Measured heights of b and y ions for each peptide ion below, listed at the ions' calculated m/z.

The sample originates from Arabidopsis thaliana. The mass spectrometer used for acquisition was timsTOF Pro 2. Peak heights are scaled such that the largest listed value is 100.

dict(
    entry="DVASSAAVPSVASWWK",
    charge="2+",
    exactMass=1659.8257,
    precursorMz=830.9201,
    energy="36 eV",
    peaks=[(286.1397, 32, "b3"), (333.1921, 70, "y2"), (373.1718, 29, "b4"), (531.2409, 11, "b6"), (602.2780, 100, "b7"), (677.3406, 47, "y5"), (701.3464, 27, "b8"), (960.4938, 60, "y8"), (1059.5621, 30, "y9"), (1130.5994, 34, "y10"), (1328.6481, 25, "b14")]
)

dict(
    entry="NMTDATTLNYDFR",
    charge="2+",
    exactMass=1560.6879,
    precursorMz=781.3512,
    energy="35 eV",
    peaks=[(347.1384, 80, "b3"), (437.2143, 90, "y3"), (462.1653, 66, "b4"), (533.2025, 68, "b5"), (600.2776, 52, "y4"), (634.2501, 85, "b6"), (714.3206, 64, "y5"), (928.4523, 100, "y7"), (1029.5000, 64, "y8"), (1100.5371, 68, "y9"), (1215.5641, 95, "y10"), (1316.6117, 43, "y11")]
)

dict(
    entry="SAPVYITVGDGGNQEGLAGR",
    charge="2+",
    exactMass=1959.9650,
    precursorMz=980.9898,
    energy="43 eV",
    peaks=[(473.2831, 78, "y5"), (631.3450, 59, "b6"), (831.4611, 48, "b8"), (844.4272, 29, "y8"), (958.4701, 58, "y10"), (1060.5310, 100, "b11"), (1073.4971, 81, "y11"), (1130.5184, 74, "y12"), (1229.5869, 13, "y13"), (1231.5953, 41, "b13"), (1330.6346, 29, "y14"), (1443.7186, 54, "y15")]
)

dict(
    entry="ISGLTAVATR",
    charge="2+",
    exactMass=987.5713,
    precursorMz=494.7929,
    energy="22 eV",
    peaks=[(371.2289, 72, "b4"), (446.2722, 100, "y4"), (472.2766, 46, "b5"), (517.3093, 86, "y5"), (618.3569, 68, "y6"), (642.3821, 61, "b7"), (731.4410, 68, "y7"), (788.4625, 82, "y8"), (875.4945, 88, "y9")]
)

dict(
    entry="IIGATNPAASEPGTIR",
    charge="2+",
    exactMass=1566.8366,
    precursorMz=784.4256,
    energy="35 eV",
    peaks=[(543.3250, 60, "y5"), (570.3246, 74, "b6"), (667.3774, 63, "b7"), (759.3995, 100, "y7"), (809.4516, 50, "b9"), (830.4366, 41, "y8"), (901.4738, 60, "y9"), (998.5266, 59, "y10"), (1112.5695, 23, "y11"), (1213.6172, 18, "y12"), (1341.6757, 33, "y14")]
)